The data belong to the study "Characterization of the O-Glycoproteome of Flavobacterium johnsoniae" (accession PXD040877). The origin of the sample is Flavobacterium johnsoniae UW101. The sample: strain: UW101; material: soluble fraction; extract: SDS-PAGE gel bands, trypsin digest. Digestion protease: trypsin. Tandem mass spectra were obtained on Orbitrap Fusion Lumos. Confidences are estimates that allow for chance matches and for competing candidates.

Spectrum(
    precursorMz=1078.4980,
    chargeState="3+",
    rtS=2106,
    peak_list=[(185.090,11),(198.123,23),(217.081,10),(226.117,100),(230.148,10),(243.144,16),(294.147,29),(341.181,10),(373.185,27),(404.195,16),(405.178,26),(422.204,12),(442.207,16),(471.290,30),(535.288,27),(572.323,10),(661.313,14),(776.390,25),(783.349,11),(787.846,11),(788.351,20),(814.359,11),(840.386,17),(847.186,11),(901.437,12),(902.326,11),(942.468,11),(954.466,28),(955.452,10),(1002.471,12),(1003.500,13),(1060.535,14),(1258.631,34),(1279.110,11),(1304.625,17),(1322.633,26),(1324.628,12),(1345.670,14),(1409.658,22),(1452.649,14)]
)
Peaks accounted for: 294.15 = y(2), 422.20 = y(3), 535.29 = y(4), 840.39 = y(6), 1322.63 = y(11), 1409.66 = y(12), 661.31 = b(6), 1002.47 = b(10), 1452.65 = b(14), 230.15 = y(2)-CH4SO, 404.20 = y(3)-H2O, 405.18 = y(3)-NH3, 471.29 = y(4)-CH4SO, 776.39 = y(6)-CH4SO, 1060.54 = y(9)-CH4SO, 1258.63 = y(11)-CH4SO, 1304.63 = y(11)-H2O, 1345.67 = y(12)-CH4SO, 185.09 = b(2)-H2O, 814.36 = b(8)-H2O, 373.19 = int(PQF)
Candidates:
1. TTNKTDGNLGYDTAPQFSPTGNLSW(diox)LQM(ox)K | 40%
Neutral mass: 3232.472 Da